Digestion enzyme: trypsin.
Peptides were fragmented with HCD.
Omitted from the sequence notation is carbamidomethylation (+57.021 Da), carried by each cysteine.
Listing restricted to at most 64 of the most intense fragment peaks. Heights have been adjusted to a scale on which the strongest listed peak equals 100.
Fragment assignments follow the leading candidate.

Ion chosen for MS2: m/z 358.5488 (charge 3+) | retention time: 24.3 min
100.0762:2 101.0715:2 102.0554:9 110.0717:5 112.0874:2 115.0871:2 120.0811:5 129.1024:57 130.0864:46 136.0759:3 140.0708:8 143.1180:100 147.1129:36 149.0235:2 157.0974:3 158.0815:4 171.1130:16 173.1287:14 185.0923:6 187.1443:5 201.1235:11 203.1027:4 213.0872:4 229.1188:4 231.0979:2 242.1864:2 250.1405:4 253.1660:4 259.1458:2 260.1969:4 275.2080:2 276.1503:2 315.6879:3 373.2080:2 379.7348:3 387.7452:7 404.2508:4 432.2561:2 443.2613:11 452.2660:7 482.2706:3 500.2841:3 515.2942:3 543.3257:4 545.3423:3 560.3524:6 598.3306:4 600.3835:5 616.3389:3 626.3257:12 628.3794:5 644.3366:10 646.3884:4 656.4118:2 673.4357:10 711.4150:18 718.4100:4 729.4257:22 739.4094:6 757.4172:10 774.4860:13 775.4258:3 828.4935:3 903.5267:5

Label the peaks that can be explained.
147.1129 y1 +K | 260.1969 y2 +L | 404.2508 y4 +SG | 560.3524 y5 +R | 673.4357 y6 +I | 774.4860 y7 +T | 387.7452 y7++ | 903.5267 y8 +E | 452.2660 y8++ | 171.1130 b2 +AV | 757.4172 b7 | 129.1024 y1-H2O | 130.0864 y1-NH3 | 242.1864 y2-H2O | 543.3257 y5-NH3 | 656.4118 y6-NH3 | 443.2613 y8-H2O++ | 739.4094 b7-H2O | 143.1180 a2 | 729.4257 a7 | 201.1235 internal-VE-CO | 203.1027 internal-ET-CO | 213.0872 internal-ET-H2O | 229.1188 internal-VE | 231.0979 internal-ET | 500.2841 internal-ETIR | 102.0554 immonium E | 112.0874 immonium R-NH3

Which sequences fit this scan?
{"AVETIRSGLK": "99%"}

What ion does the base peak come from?
What appears at m/z 143.1180 is a2, namely the first 2 residues (AV), charge 1+, minus CO.

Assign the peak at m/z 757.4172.
The signal at m/z 757.4172 corresponds to b7, namely the first 7 residues (AVETIRS), charge 1+.